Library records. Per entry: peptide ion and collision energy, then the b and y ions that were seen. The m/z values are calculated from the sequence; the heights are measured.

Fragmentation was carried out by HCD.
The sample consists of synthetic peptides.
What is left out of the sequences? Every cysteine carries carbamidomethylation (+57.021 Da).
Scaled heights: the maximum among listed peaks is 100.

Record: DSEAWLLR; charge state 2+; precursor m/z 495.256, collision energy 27
```text
175.119	17 (y1)
203.066	28 (b2)
288.203	29 (y2)
294.187	5 (y4^2)
329.705	1 (y5^2)
332.109	22 (b3)
401.287	51 (y3)
403.146	16 (b4)
437.743	2 (y7^2)
587.366	96 (y4)
589.225	4 (b5)
658.404	100 (y5)
702.309	2 (b6)
787.446	45 (y6)
874.478	1 (y7)
```

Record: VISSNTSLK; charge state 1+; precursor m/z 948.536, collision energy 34
```text
147.113	19 (y1)
213.160	28 (b2)
260.197	18 (y2)
300.192	22 (b3)
347.229	58 (y3)
387.224	7 (b4)
448.277	56 (y4)
501.267	10 (b5)
562.320	38 (y5)
602.314	19 (b6)
649.352	45 (y6)
689.346	13 (b7)
736.384	100 (y7)
802.430	5 (b8)
849.468	20 (y8)
```

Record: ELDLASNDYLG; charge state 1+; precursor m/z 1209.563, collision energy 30
```text
243.134	11 (b2)
352.187	10 (y3)
358.161	100 (b3)
471.245	35 (b4)
542.282	38 (b5)
629.314	12 (b6)
858.384	21 (b8)
1021.447	12 (b9)
```

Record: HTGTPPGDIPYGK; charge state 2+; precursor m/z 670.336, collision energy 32
```text
147.113	6 (y1)
204.134	32 (y2)
239.114	52 (b2)
296.135	4 (b3)
367.198	9 (y3)
382.172	2 (b8^2)
397.183	25 (b4)
423.721	1 (y8^2)
438.714	2 (b9^2)
464.250	100 (y4)
472.248	10 (y9^2)
494.236	2 (b5)
577.334	29 (y5)
648.310	2 (b7)
692.361	1 (y6)
749.383	3 (y7)
763.337	27 (b8)
846.436	12 (y8)
876.421	27 (b9)
943.488	79 (y9)
1044.536	4 (y10)
1101.557	22 (y11)
1136.537	4 (b11)
1193.559	2 (b12)
1202.605	14 (y12)
```

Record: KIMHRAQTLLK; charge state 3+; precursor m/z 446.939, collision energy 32
```text
147.113	67 (y1)
187.144	1 (y3^2)
242.186	10 (b2)
260.197	28 (y2)
373.227	1 (b3)
373.281	3 (y3)
415.266	3 (y7^2)
433.245	7 (b7^2)
474.329	3 (y4)
510.286	3 (b4)
540.311	35 (b9^2)
549.316	100 (y9^2)
596.853	12 (b10^2)
605.858	78 (y10^2)
673.424	3 (y6)
829.525	3 (y7)
966.584	4 (y8)
1079.614	3 (b9)
```

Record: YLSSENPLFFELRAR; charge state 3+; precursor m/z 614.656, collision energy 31
```text
175.119	2 (y1)
277.155	8 (b2)
364.187	1 (b3)
515.341	1 (y4)
574.832	8 (y9^2)
631.854	10 (y10^2)
696.375	4 (y11^2)
739.891	12 (y12^2)
783.407	100 (y13^2)
791.452	1 (y6)
839.949	10 (y14^2)
```

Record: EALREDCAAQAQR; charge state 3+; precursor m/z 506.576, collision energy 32
```text
175.119	20 (y1)
201.087	5 (b2)
251.640	3 (y4^2)
287.159	5 (y5^2)
303.178	13 (y2)
374.215	63 (y3)
437.690	5 (b7^2)
470.272	2 (b4)
473.208	2 (b8^2)
502.273	100 (y4)
573.310	87 (y5)
602.778	8 (y10^2)
644.347	25 (y6)
659.320	28 (y11^2)
694.839	12 (y12^2)
714.342	13 (b6)
804.378	5 (y7)
874.372	11 (b7)
919.405	2 (y8)
945.409	11 (b8)
1016.447	7 (b9)
```

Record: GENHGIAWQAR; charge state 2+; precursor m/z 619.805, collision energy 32
```text
175.119	12 (y1)
187.071	8 (b2)
246.156	7 (y2)
301.114	2 (b3)
340.162	2 (b7^2)
374.215	10 (y3)
438.173	16 (b4)
469.751	43 (y8^2)
495.195	17 (b5)
526.773	20 (y9^2)
560.294	20 (y4)
608.279	14 (b6)
631.331	55 (y5)
679.316	9 (b7)
744.415	24 (y6)
801.437	100 (y7)
865.395	3 (b8)
938.495	11 (y8)
993.454	2 (b9)
1052.538	3 (y9)
1064.491	2 (b10)
```

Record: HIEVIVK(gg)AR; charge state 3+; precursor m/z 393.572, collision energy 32
```text
175.119	33 (y1)
240.134	2 (b4^2)
244.651	1 (y3^2)
246.156	32 (y2)
251.150	41 (b2)
294.185	6 (y4^2)
380.193	50 (b3)
479.261	100 (b4)
488.294	90 (y3)
587.362	76 (y4)
592.345	27 (b5)
691.414	3 (b6)
700.446	8 (y5)
```

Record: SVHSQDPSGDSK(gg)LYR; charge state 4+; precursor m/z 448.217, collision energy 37
```text
175.119	39 (y1)
187.108	4 (b2)
270.132	3 (b5^2)
324.167	38 (b3)
327.646	6 (b6^2)
338.182	76 (y2)
347.206	1 (y4^2)
376.172	2 (b7^2)
390.722	6 (y5^2)
411.199	16 (b4)
448.235	5 (y6^2)
451.266	100 (y3)
520.262	3 (y8^2)
539.257	15 (b5)
568.788	4 (y9^2)
654.284	41 (b6)
693.404	11 (y4)
780.436	26 (y5)
895.463	12 (y6)
952.485	18 (y7)
1039.517	30 (y8)
```

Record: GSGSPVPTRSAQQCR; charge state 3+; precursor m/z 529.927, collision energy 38
```text
145.061	17 (b2)
175.119	7 (y1)
202.082	1 (b3)
289.114	4 (b4)
335.150	2 (y2)
453.222	1 (y7^2)
463.208	2 (y3)
503.746	3 (y8^2)
552.272	100 (y9^2)
591.267	2 (y4)
601.807	16 (y10^2)
650.333	100 (y11^2)
662.304	3 (y5)
693.849	6 (y12^2)
722.360	19 (y13^2)
749.336	8 (y6)
```

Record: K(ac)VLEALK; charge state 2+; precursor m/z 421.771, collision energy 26
```text
147.113	30 (y1)
260.197	13 (y2)
270.181	28 (b2)
331.234	21 (y3)
383.265	7 (b3)
460.277	13 (y4)
512.308	6 (b4)
573.361	100 (y5)
583.345	12 (b5)
672.429	41 (y6)
696.429	3 (b6)
```

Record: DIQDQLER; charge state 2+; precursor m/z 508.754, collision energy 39
```text
175.119	91 (y1)
229.118	23 (b2)
304.162	41 (y2)
357.177	9 (b3)
417.246	37 (y3)
472.204	1 (b4)
545.304	100 (y4)
660.331	83 (y5)
788.390	97 (y6)
```